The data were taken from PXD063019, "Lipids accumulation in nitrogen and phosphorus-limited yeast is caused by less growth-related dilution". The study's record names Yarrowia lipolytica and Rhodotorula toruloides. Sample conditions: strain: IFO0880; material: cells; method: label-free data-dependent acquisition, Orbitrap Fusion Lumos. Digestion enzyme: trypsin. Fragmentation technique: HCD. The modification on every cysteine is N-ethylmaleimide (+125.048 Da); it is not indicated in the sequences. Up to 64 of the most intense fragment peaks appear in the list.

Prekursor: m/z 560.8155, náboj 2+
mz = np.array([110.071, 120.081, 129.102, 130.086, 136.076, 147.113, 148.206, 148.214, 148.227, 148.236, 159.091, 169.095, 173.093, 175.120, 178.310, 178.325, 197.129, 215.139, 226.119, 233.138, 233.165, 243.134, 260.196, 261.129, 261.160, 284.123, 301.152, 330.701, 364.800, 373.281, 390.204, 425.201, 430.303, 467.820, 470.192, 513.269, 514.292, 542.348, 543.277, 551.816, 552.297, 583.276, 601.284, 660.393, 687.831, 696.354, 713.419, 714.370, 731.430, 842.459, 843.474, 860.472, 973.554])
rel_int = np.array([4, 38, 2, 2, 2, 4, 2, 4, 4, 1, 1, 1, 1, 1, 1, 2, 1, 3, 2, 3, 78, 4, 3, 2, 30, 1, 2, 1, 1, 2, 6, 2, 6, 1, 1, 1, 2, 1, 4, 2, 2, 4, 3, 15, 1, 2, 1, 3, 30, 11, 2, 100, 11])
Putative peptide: FLEATEGLIK 99%
PTMs: none
Calculated monoisotopic mass: 1119.6176 Da
Matched intensity: 84%
Observed mass: 1119.616 Da
Marked peaks: y1 = 147.113 | y2 = 260.196 | y3 = 373.281 | y4 = 430.303 | y6 = 660.393 | y6 2+ = 330.701 | y7 = 731.430 | y8 = 860.472 | y9 = 973.554 | b2 = 261.160 | b3 = 390.204 | y1-H2O = 129.102 | y1-NH3 = 130.086 | y7-H2O = 713.419 | y8-H2O = 842.459 | a2 = 233.165 | parent-H2O 2+ = 551.816 | internal AT = 173.093 | internal LE-CO = 215.139 | internal LE = 243.134 | immonium F = 120.081